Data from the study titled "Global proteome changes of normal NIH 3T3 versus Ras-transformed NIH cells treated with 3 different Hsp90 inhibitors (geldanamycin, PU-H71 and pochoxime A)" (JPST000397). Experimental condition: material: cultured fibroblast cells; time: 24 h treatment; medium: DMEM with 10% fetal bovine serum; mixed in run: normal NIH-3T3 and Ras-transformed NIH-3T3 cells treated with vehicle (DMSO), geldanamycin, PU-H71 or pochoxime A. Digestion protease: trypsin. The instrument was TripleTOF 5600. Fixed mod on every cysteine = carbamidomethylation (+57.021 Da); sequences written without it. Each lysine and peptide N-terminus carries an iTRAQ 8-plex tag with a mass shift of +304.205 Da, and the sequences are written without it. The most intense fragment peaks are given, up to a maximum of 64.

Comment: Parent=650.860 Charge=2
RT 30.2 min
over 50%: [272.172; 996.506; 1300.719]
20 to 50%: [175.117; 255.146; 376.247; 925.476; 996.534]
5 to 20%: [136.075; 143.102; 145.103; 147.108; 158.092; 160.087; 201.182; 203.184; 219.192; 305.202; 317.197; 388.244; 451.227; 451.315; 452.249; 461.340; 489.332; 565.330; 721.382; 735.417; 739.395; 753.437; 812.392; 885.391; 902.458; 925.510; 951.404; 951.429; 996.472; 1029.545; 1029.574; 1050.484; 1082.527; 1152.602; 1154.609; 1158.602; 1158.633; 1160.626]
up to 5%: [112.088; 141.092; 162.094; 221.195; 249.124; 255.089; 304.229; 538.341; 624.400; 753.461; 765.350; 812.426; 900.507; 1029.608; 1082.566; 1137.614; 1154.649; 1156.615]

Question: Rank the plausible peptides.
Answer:
  ALYTFEPR (99%)

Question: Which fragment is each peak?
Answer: 175.117: y1; 272.172: y2; 812.392: y6; 925.476: y7; 376.247: b1; 489.332: b2; 753.437: b4; 900.507: b5; 1029.545: b6; 158.092: y1-17; 255.146: y2-17; 735.417: b4-18; 461.340: a2; 624.400: a3; 1300.719: prec; 112.088: immonium R-17; 136.075: immonium Y

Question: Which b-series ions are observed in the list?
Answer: b1, b2, b4, b5 and b6.

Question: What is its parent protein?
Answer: Osteoclast-stimulating factor 1 (Ostf1, Q62422), residues 19 to 26.

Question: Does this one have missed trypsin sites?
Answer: No.

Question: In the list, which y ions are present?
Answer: y1, y2, y6 and y7.